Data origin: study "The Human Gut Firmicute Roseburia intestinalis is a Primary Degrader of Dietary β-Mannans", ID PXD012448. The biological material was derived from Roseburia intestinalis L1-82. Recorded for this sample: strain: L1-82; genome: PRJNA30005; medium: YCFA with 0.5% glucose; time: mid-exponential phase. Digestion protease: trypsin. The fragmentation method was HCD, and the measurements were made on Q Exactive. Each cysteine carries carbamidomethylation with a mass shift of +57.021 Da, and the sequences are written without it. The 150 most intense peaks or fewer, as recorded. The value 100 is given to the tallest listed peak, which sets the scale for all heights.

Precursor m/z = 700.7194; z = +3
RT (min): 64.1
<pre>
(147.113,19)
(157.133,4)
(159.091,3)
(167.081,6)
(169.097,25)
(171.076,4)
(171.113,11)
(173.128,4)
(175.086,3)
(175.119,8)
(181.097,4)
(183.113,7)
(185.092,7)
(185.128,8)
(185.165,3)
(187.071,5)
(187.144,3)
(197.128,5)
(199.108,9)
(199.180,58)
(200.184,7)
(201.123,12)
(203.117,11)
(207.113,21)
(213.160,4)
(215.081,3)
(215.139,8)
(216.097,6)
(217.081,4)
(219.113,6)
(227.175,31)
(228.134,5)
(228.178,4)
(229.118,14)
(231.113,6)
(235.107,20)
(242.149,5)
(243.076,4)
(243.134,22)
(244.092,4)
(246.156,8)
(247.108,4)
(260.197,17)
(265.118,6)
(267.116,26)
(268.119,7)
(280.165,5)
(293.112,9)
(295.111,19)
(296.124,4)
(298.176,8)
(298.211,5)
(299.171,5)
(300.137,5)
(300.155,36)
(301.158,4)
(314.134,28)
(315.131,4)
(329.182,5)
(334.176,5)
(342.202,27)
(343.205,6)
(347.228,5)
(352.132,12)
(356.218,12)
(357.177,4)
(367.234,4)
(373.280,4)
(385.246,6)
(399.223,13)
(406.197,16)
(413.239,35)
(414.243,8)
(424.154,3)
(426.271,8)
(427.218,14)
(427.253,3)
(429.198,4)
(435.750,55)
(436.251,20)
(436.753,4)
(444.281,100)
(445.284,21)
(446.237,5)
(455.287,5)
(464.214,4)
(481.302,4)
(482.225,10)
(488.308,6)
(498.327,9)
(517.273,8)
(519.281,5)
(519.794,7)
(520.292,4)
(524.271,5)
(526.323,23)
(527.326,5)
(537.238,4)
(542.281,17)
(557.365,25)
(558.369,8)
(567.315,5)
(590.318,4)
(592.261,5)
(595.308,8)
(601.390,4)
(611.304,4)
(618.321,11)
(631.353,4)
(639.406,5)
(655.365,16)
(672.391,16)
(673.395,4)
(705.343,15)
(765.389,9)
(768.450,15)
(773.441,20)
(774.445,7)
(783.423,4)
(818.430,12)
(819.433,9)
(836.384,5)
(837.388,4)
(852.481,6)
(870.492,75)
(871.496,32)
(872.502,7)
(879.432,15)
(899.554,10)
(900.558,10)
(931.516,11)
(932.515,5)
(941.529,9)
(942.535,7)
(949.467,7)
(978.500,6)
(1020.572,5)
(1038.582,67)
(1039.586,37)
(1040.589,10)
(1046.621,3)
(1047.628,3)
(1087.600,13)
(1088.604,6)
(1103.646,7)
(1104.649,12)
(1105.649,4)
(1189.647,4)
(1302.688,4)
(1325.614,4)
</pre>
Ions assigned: y1 147.113 | y2 260.197 | y3 347.228 | y4 444.281 | y5 557.365 | y6 672.391 | y7 773.441 | y8 870.492 | y8²⁺ 435.750 | y9 941.529 | y10 1038.582 | y10²⁺ 519.794 | b2 227.175 | b3 342.202 | b4 413.239 | b5 526.323 | b6 639.406 | b7 768.450 | b8 931.516 | y4-H2O 426.271 | y4-NH3 427.253 | y6-NH3 655.365 | y8-H2O 852.481 | y10-H2O 1020.572 | a2 199.180 | a4 385.246 | a5 498.327 | int. AI-CO 157.133 | int. PS-H2O 167.081 | int. PA 169.097 | int. PT-CO 171.113 | int. SI-CO 173.128 | int. PT-H2O 181.097 | int. SI-H2O 183.113 | int. PS 185.092 | int. AI 185.128 | int. DA 187.071 | int. PT 199.108 | int. SI 201.123 | int. IE-CO 215.139 | int. TD 217.081 | int. LD 229.118 | int. IE 243.134 | int. EY-CO 265.118 | int. IPS-H2O 280.165 | int. EY 293.112 | int. PTD-H2O 296.124 | int. IPS 298.176 | int. AII 298.211 | int. MPA 300.137 | int. LDA 300.155 | int. PTD 314.134 | int. IIE 356.218 | int. IEY 406.197 | int. EYM 424.154 | int. PTDI 427.218 | int. PAPTD 482.225 | int. IIEY 519.281 | int. PTDIP 524.271 | int. IEYM 537.238 | int. PAPTDI 595.308 | int. PTDIPS 611.304 | a2 isotope 200.184 | b2 isotope 228.178 | int. LDA isotope 301.158 | b3 isotope 343.205 | b4 isotope 414.243 | y8²⁺ isotope 436.251 | y8²⁺ 2nd isotope 436.753 | y4 isotope 445.284 | y10²⁺ isotope 520.292 | b5 isotope 527.326 | y5 isotope 558.369 | y6 isotope 673.395 | y7 isotope 774.445 | y8 isotope 871.496 | y8 2nd isotope 872.502 | b8 isotope 932.515 | y9 isotope 942.535 | y10 isotope 1039.586 | y10 2nd isotope 1040.589
Match: LLDAIIEYMPAPTDIPSIK, almost certain
Modified residues: none | Theoretical neutral mass: 2099.1224 Da | Bond coverage: 17 of 18 | Neutral mass: 2099.136 Da | Residues the ladder does not order: none
Further peaks fit a co-eluting peptide: M[Oxidation]FGFGQLIDILK/2 at m/z 699.38, with b2 295.111 | b3 352.132 | y3 373.280 | y4 488.308 | y5 601.390 | y8 899.554 | y9 1046.621 | y10 1103.646